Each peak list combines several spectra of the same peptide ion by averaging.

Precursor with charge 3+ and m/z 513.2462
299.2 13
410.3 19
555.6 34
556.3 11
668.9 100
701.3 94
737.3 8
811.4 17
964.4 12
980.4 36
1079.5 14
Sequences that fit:
- ALNEGSHQPDDVQK: 0.60
- another sequence or form: 0.40
Peak identities: 299.2 b3, 410.3 b4-H2O or b8-H2O²⁺, 555.6 y10²⁺, 701.3 y6, 811.4 y7-H2O

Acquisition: The biological material was derived from Escherichia coli. MS/MS fragmentation: HCD. Fragment masses are of low resolution, good to about 0.5 m/z.